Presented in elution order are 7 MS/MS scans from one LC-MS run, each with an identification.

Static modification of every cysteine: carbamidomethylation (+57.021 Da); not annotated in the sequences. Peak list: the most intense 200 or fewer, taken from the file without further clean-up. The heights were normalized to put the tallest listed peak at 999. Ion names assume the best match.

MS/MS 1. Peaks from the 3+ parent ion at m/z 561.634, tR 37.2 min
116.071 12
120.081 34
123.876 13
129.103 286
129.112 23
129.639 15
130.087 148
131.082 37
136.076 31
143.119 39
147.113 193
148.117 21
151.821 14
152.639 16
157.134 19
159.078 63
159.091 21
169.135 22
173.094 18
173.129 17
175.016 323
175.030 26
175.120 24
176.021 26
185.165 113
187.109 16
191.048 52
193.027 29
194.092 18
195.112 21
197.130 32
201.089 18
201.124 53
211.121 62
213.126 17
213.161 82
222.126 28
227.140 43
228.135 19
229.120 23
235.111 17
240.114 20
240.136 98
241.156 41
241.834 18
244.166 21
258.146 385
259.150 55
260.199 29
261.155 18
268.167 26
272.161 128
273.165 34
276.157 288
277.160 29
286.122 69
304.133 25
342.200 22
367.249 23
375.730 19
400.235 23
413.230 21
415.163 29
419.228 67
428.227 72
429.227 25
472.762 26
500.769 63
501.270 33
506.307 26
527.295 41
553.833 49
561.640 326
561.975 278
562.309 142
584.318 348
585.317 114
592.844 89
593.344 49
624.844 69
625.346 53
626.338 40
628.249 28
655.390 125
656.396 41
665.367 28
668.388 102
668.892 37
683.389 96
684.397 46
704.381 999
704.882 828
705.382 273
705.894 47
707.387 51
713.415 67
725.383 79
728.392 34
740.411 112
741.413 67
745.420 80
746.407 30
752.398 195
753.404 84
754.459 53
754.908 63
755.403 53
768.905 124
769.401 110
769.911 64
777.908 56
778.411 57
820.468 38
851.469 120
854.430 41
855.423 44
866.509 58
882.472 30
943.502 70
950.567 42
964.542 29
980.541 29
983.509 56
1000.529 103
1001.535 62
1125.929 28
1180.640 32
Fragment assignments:
147.113  y1
276.157  y2
943.502  y7
1000.529  y8
500.769  y8++
728.392  y13++
428.227  b4
527.295  b5
584.318  b6
683.389  b7
342.200  b7++
740.411  b8
419.228  b9++
553.833  b11++
704.381  b13++
768.905  b14++
129.103  y1-H2O
130.087  y1-NH3
258.146  y2-H2O
983.509  y8-NH3
211.121  b2-NH3
665.367  b7-H2O
400.235  a4
655.390  a7
561.640  precursor+++
173.094  AE-CO internal
201.089  AE internal
201.124  EV-CO internal
229.120  EV internal
268.167  GPL internal
367.249  PLR internal
159.091  imm(W)
148.117  y1 iso1
259.150  y2-H2O iso1
277.160  y2 iso1
429.227  b4 iso1
501.270  y8++ iso1
561.975  precursor+++ iso1
562.309  precursor+++ iso2
585.317  b6 iso1
656.396  a7 iso1
684.397  b7 iso1
704.882  b13++ iso1
705.382  b13++ iso2
741.413  b8 iso1
769.401  b14++ iso1
1001.535  y8 iso1
Likeliest peptide: ARAEVGVGPLRWDEK
Confidence: strong
Precursor neutral mass: 1681.880 Da
Order taken from the database: A1-R2, A3-E4, L10-R11, W12-D13

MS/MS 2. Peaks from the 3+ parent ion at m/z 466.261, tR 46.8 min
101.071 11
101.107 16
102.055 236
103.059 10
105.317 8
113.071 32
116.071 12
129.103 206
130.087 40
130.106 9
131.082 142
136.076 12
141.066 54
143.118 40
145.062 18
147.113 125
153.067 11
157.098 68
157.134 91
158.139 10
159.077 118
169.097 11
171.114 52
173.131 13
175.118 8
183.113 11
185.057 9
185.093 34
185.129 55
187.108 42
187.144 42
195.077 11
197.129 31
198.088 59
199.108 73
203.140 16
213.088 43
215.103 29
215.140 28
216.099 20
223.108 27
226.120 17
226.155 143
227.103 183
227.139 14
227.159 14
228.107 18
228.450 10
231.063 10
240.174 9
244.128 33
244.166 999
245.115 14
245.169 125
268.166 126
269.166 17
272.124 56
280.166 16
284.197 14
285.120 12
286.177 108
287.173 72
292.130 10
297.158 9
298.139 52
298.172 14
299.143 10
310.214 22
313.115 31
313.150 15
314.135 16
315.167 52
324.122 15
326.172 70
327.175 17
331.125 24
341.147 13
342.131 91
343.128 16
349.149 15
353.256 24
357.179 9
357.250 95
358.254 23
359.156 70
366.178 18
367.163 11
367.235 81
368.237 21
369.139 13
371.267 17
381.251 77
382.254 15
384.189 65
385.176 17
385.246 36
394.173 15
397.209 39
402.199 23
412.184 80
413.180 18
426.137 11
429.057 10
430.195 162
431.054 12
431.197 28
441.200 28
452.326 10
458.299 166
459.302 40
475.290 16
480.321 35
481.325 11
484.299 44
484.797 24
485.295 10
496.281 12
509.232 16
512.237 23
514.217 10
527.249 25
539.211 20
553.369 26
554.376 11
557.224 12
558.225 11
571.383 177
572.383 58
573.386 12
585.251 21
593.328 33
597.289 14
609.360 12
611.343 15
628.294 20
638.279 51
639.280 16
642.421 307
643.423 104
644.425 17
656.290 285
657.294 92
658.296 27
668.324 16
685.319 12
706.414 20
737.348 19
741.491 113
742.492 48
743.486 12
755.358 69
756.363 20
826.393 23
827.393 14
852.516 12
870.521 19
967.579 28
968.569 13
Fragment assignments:
147.113  y1
244.166  y2
357.250  y3
458.299  y4
571.383  y5
642.421  y6
741.491  y7
967.579  y9
484.299  y9++
159.077  b2
216.099  b3
315.167  b4
430.195  b5
527.249  b6
656.290  b7
755.358  b8
826.393  b9
129.103  y1-H2O
130.087  y1-NH3
226.155  y2-H2O
227.139  y2-NH3
553.369  y5-H2O
852.516  y8-H2O
475.290  y9-H2O++
611.343  y12-NH3++
141.066  b2-H2O
198.088  b3-H2O
297.158  b4-H2O
412.184  b5-H2O
509.232  b6-H2O
638.279  b7-H2O
737.348  b8-H2O
131.082  a2
287.173  a4
402.199  a5
628.294  a7
143.118  VA-CO internal
145.062  SG internal
157.098  GV internal
157.134  AL-CO internal
171.114  VA internal
185.093  DP-CO internal
185.129  AL internal
187.108  VD-CO internal
187.144  LT-CO internal
197.129  LT-H2O internal
199.108  PE-CO internal
213.088  DP internal
215.103  VD internal
215.140  LT internal
226.120  SGV-H2O internal
227.103  PE internal
244.128  SGV internal
268.166  ALT-H2O internal
272.124  GVD internal
284.197  VAL internal
286.177  ALT internal
324.122  DPE-H2O internal
326.172  PEV internal
342.131  DPE internal
359.156  SGVD internal
385.246  VALT internal
397.209  PEVA internal
441.200  VDPE internal
101.107  imm(K)
102.055  imm(E)
103.059  imm(E) iso1
130.106  y1-H2O iso1
158.139  AL-CO internal iso1
227.159  y2-H2O iso1
228.107  PE internal iso1
245.169  y2 iso1
327.175  PEV internal iso1
358.254  y3 iso1
431.197  b5 iso1
459.302  y4 iso1
484.797  y9++ iso1
485.295  y9++ iso2
554.376  y5-H2O iso1
572.383  y5 iso1
573.386  y5 iso2
639.280  b7-H2O iso1
643.423  y6 iso1
644.425  y6 iso2
657.294  b7 iso1
658.296  b7 iso2
742.492  y7 iso1
756.363  b8 iso1
827.393  b9 iso1
Likeliest peptide: ASGVDPEVALTIPK
Confidence: very strong
Precursor neutral mass: 1395.761 Da
Order taken from the database: A1-S2

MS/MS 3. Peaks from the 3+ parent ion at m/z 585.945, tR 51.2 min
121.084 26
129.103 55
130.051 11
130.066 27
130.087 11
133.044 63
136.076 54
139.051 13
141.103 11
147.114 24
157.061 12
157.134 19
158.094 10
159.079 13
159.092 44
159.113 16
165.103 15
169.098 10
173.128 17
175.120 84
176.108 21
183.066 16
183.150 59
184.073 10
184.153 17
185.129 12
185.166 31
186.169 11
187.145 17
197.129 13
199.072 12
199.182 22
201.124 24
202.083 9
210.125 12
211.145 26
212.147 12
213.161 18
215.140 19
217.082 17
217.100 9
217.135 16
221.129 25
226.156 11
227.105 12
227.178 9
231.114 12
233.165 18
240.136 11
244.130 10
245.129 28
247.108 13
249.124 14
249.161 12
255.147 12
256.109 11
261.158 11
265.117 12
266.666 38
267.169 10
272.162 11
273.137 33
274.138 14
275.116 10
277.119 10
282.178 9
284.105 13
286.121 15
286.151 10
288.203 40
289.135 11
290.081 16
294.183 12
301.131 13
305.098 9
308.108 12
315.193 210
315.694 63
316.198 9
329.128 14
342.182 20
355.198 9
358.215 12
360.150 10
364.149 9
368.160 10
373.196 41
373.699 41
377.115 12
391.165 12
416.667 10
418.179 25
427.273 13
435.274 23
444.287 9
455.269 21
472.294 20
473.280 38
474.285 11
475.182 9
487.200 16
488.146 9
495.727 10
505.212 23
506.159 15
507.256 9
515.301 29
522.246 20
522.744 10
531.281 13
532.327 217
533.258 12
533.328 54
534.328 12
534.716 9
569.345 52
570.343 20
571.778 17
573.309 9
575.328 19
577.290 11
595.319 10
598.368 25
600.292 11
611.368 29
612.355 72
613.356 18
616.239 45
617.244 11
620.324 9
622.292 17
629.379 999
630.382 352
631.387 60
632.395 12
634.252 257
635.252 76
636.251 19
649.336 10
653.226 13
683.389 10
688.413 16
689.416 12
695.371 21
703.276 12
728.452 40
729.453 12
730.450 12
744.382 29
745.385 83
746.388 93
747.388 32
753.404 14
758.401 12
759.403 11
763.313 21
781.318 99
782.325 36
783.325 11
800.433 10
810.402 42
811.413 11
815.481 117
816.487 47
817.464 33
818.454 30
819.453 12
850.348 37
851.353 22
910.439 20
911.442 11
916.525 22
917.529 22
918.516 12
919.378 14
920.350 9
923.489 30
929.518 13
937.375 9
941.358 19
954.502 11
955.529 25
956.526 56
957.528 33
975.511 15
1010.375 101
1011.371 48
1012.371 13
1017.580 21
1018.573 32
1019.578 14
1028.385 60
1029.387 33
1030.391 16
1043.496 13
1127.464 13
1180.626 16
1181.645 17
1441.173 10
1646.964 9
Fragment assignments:
175.120  y1
288.203  y2
435.274  y3
532.327  y4
266.666  y4++
629.379  y5
315.193  y5++
728.452  y6
815.481  y7
975.511  y8
289.135  b2
418.179  b3
505.212  b4
634.252  b5
781.318  b6
391.165  b6++
941.358  b7
1028.385  b8
1127.464  b9
158.094  y1-NH3
515.301  y4-NH3
612.355  y5-NH3
487.200  b4-H2O
616.239  b5-H2O
763.313  b6-H2O
1010.375  b8-H2O
197.129  VP internal
199.072  ES-H2O internal
217.082  ES internal
217.135  PF-CO internal
233.165  FL-CO internal
245.129  PF internal
249.124  EF-CO internal
261.158  FL internal
277.119  EF internal
290.081  CE internal
294.183  VPP internal
308.108  FC internal
342.182  PPF internal
358.215  PFL internal
364.149  SEF internal
377.115  CES internal
455.269  PPFL internal
506.159  CESE internal
133.044  imm(C(cam))
267.169  y4++ iso1
315.694  y5++ iso1
316.198  y5++ iso2
533.328  y4 iso1
534.328  y4 iso2
613.356  y5-NH3 iso1
617.244  b5-H2O iso1
630.382  y5 iso1
631.387  y5 iso2
632.395  y5 iso3
635.252  b5 iso1
636.251  b5 iso2
729.453  y6 iso1
782.325  b6 iso1
783.325  b6 iso2
816.487  y7 iso1
1011.371  b8-H2O iso1
1012.371  b8-H2O iso2
1029.387  b8 iso1
1030.391  b8 iso2
Likeliest peptide: KCESEFCSVPPFLR
Confidence: very strong
Precursor neutral mass: 1754.813 Da
Order taken from the database: K1-C2

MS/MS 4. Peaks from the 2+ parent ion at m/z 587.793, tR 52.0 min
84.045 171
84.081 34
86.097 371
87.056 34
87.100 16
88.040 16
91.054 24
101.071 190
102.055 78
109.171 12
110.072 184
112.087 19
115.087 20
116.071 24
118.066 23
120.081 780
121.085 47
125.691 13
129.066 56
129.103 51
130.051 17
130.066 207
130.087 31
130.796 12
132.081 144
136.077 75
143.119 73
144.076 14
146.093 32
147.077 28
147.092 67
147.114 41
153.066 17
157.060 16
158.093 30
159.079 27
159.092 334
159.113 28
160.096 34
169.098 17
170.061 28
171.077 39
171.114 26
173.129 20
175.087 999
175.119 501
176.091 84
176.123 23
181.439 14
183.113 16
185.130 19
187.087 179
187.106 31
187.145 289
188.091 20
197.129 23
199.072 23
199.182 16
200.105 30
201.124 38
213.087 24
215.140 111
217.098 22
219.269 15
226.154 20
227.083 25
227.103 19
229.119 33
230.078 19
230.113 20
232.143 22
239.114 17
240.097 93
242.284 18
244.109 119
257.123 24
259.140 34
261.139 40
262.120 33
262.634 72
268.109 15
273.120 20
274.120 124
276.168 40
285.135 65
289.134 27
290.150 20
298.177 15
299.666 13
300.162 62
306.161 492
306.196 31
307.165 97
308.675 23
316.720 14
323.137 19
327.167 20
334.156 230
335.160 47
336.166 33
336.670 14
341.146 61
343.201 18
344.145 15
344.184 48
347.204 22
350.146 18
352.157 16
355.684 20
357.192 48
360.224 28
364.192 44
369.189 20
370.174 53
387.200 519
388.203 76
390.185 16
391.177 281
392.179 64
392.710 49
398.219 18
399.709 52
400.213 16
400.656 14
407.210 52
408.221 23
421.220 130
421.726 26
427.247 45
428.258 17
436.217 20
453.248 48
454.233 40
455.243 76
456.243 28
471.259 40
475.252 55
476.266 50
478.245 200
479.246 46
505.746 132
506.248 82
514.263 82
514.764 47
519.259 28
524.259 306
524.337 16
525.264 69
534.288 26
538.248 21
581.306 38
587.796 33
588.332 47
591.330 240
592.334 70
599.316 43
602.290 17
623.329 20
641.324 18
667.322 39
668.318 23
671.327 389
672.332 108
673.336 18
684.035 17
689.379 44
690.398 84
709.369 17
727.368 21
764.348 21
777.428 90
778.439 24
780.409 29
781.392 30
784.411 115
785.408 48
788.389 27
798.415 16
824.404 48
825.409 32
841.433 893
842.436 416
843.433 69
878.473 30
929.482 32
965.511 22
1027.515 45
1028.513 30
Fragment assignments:
175.119  y1
387.200  y3
524.259  y4
262.634  y4++
671.327  y5
784.411  y6
392.710  y6++
841.433  y7
421.220  y7++
1027.515  y8
514.263  y8++
334.156  b2
391.177  b3
788.389  b6
158.093  y1-NH3
273.120  y2-NH3
369.189  y3-H2O
370.174  y3-NH3
506.248  y4-H2O
824.404  y7-NH3
505.746  y8-NH3++
306.161  a2
587.796  precursor++
143.119  GL-CO internal
171.114  GL internal
213.087  PD internal
244.109  WG internal
285.135  FH internal
350.146  HPD internal
357.192  WGL internal
398.219  LFH internal
455.243  GLFH internal
86.097  imm(L/I)
88.040  imm(D)
110.072  imm(H)
112.087  imm(R-NH3)
120.081  imm(F)
159.092  imm(W)
87.100  imm(L/I) iso1
121.085  imm(F) iso1
160.096  imm(W) iso1
176.123  y1 iso1
307.165  a2 iso1
335.160  b2 iso1
388.203  y3 iso1
392.179  b3 iso1
421.726  y7++ iso1
456.243  GLFH internal iso1
514.764  y8++ iso1
525.264  y4 iso1
672.332  y5 iso1
673.336  y5 iso2
785.408  y6 iso1
825.409  y7-NH3 iso1
842.436  y7 iso1
843.433  y7 iso2
1028.513  y8 iso1
Likeliest peptide: FWGLFHPDR
Confidence: very strong
Precursor neutral mass: 1173.571 Da
Order taken from the database: P7-D8

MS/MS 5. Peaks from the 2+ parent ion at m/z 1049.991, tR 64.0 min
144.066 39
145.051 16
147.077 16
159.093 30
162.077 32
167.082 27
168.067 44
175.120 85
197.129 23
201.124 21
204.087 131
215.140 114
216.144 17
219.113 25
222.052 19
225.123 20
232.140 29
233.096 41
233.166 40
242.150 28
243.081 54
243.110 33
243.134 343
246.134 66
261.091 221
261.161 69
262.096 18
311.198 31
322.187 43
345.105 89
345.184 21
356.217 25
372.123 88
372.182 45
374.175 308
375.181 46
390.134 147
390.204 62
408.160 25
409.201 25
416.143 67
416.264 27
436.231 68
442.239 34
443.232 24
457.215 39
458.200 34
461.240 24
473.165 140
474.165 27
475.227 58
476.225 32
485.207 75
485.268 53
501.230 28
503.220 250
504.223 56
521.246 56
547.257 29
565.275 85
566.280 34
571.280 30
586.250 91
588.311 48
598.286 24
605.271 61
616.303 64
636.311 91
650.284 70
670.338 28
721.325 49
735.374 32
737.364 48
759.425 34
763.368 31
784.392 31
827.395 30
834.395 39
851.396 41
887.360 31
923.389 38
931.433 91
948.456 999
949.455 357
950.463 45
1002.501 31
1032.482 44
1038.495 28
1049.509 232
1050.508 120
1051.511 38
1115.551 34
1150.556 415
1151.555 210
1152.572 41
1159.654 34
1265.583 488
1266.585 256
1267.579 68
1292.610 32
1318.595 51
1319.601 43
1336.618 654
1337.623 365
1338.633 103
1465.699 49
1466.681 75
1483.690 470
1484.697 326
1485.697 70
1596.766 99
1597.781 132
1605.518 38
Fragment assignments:
175.120  y1
322.187  y2
436.231  y3
565.275  y4
636.311  y5
737.364  y6
851.396  y7
948.456  y8
1150.556  y10
1265.583  y11
1336.618  y12
1483.690  y13
1596.766  y14
243.134  b2
374.175  b3
503.220  b4
616.303  b5
763.368  b6
834.395  b7
547.257  y4-H2O
1318.595  y12-H2O
1465.699  y13-H2O
1466.681  y13-NH3
225.123  b2-H2O
485.207  b4-H2O
598.286  b5-H2O
931.433  b8-H2O
1032.482  b9-H2O
215.140  a2
475.227  a4
588.311  a5
735.374  a6
219.113  FA internal
233.096  EM-CO internal
233.166  LF-CO internal
243.081  EM-H2O internal
261.091  EM internal
261.161  LF internal
372.123  EME-H2O internal
390.134  EME internal
390.204  ELF internal
461.240  ELFA internal
521.246  MELF internal
216.144  a2 iso1
262.096  EM internal iso1
375.181  b3 iso1
504.223  b4 iso1
566.280  y4 iso1
949.455  y8 iso1
950.463  y8 iso2
1151.555  y10 iso1
1266.585  y11 iso1
1267.579  y11 iso2
1319.601  y12-H2O iso1
1337.623  y12 iso1
1338.633  y12 iso2
1484.697  y13 iso1
1485.697  y13 iso2
1597.781  y14 iso1
Likeliest peptide: IEMELFADTTPNTAENFR
Confidence: very strong
Protein match: Peptidyl-prolyl cis-trans isomerase CYP18-4 (CYP18-4, Q42406)
Precursor neutral mass: 2097.967 Da
Order taken from the database: I1-E2

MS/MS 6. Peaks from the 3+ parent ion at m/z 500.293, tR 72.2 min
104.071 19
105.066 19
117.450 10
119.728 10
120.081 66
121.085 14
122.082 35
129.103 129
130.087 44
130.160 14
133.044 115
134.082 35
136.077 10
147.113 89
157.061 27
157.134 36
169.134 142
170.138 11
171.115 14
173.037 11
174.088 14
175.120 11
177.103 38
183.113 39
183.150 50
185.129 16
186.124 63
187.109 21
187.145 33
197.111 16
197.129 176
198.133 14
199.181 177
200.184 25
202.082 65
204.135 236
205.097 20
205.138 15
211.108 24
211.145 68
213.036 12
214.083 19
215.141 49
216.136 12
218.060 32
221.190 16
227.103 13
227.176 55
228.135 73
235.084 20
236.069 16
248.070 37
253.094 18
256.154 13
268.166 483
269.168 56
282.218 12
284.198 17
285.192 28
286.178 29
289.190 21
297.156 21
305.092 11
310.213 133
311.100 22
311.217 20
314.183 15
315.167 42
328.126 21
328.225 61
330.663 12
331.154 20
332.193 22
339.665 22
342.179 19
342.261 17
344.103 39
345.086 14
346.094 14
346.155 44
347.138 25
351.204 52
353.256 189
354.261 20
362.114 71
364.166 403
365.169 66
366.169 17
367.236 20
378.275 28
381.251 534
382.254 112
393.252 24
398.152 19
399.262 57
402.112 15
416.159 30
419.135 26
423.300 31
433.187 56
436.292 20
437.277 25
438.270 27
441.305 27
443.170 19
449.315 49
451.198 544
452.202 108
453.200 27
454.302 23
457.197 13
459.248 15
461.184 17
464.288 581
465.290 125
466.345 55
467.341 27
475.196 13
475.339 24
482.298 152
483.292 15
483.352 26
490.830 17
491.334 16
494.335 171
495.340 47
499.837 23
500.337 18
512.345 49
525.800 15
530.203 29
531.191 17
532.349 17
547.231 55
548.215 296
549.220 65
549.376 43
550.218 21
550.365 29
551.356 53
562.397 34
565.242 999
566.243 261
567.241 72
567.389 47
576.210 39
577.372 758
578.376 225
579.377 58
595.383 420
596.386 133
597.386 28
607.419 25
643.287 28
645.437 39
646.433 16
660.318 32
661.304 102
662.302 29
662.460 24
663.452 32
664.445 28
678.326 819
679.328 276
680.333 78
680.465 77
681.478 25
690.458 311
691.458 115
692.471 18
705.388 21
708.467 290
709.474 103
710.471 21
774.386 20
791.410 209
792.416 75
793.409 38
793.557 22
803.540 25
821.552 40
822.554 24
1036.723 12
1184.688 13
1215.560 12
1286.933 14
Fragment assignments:
147.113  y1
204.135  y2
364.166  y3
451.198  y4
565.242  y5
678.326  y6
339.665  y6++
791.410  y7
211.145  b2
310.213  b3
381.251  b4
494.335  b5
595.383  b6
708.467  b7
821.552  b8
129.103  y1-H2O
130.087  y1-NH3
186.124  y2-H2O
187.109  y2-NH3
346.155  y3-H2O
347.138  y3-NH3
433.187  y4-H2O
547.231  y5-H2O
548.215  y5-NH3
660.318  y6-H2O
661.304  y6-NH3
330.663  y6-H2O++
331.154  y6-NH3++
774.386  y7-NH3
577.372  b6-H2O
690.458  b7-H2O
803.540  b8-H2O
183.150  a2
282.218  a3
353.256  a4
567.389  a6
793.557  a8
157.134  AL-CO internal
169.134  PV-CO internal
171.115  VA internal
174.088  NS-CO internal
185.129  AL internal
187.145  LT-CO internal
197.129  PV internal
199.181  LL-CO internal
202.082  NS internal
215.141  LT internal
218.060  CG internal
227.176  LL internal
228.135  LN internal
248.070  SC internal
268.166  PVA internal
284.198  VAL internal
286.178  ALT internal
297.156  LNS-H2O internal
305.092  SCG internal
315.167  LNS internal
328.225  LTL internal
344.103  NSC-H2O internal
362.114  NSC internal
399.262  ALTL internal
419.135  NSCG internal
441.305  LTLL internal
454.302  LLLN internal
475.196  LNSC internal
482.298  PVALT internal
133.044  imm(C(cam))
170.138  PV-CO internal iso1
198.133  PV internal iso1
200.184  LL-CO internal iso1
205.138  y2 iso1
269.168  PVA internal iso1
311.217  b3 iso1
354.261  a4 iso1
365.169  y3 iso1
366.169  y3 iso2
382.254  b4 iso1
452.202  y4 iso1
495.340  b5 iso1
549.220  y5-NH3 iso1
550.218  y5-NH3 iso2
566.243  y5 iso1
567.241  y5 iso2
578.376  b6-H2O iso1
579.377  b6-H2O iso2
596.386  b6 iso1
597.386  b6 iso2
662.302  y6-NH3 iso1
679.328  y6 iso1
680.333  y6 iso2
691.458  b7-H2O iso1
709.474  b7 iso1
792.416  y7 iso1
822.554  b8 iso1
Likeliest peptide: IPVALTLLLNSCGK
Confidence: very strong
Precursor neutral mass: 1497.857 Da
Order taken from the database: I1-P2

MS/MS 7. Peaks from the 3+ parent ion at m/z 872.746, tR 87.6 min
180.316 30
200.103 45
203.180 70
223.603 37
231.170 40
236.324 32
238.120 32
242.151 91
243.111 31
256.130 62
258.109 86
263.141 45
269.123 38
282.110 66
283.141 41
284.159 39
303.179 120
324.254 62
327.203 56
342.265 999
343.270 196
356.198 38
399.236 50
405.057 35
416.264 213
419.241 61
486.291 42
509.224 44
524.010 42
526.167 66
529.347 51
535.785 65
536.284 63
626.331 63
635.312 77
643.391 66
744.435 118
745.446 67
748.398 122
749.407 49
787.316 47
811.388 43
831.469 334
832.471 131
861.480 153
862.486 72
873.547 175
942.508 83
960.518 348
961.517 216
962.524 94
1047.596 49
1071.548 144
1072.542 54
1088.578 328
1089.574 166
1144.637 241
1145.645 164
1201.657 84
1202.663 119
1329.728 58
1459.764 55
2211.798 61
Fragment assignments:
263.141  y2
419.241  y3
635.312  y5
748.398  y6
861.480  y7
1047.596  y9
1144.637  y10
749.407  y6 iso1
862.486  y7 iso1
1145.645  y10 iso1
Likeliest peptide: CNNGGFLAICSYDPSVILSERPF
Confidence: strong
Protein match: (thale cress) hypothetical protein (At4g07820, A0A654FMC7)
Precursor neutral mass: 2615.216 Da
Order taken from the database: C1-D13, S15-V16, S19-E20, P22-F23

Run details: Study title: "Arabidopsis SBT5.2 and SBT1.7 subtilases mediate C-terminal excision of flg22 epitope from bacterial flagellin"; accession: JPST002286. The protease here was trypsin. Acquisition details: instrument Q Exactive, fragmentation HCD.